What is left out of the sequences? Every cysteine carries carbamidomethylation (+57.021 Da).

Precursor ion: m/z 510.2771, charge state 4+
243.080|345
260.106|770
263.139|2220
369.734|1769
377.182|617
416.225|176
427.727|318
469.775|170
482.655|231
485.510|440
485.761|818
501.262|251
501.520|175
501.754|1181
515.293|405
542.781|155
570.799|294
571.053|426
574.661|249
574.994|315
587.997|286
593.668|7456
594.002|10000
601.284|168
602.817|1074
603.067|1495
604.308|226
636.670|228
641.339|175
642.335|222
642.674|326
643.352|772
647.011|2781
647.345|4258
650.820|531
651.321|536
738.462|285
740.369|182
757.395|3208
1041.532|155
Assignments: 738.462 -> y6, 369.734 -> y6++, 469.775 -> y8++ +AE, 574.661 -> y15+++, 593.668 -> y16+++ +G, 647.011 -> y17+++ +C, 485.510 -> y17++++, 260.106 -> b2 +VC, 650.820 -> b12++, 485.761 -> y17++++ M+1, 574.994 -> y15+++ M+1, 594.002 -> y16+++ M+1, 647.345 -> y17+++ M+1, 651.321 -> b12++ M+1
Call: VCGSQIRIGEAEPPRQKL
Confidence: 90%
Alternative assignments: nothing close
Molecular formula: C86H148N28O27S; Mass error: +0.2 ppm; Bonds covered: 5 of 17; Precursor neutral mass: 2037.079 Da; Order not shown by the fragments: S4-E10, A11-E12, P13-L18

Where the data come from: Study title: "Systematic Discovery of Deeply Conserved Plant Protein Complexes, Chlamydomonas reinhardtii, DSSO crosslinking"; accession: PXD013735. Source organism: Chlamydomonas reinhardtii. The protease used was chymotrypsin. The fragmentation method was CID, and the measurements were made on Orbitrap Fusion Lumos.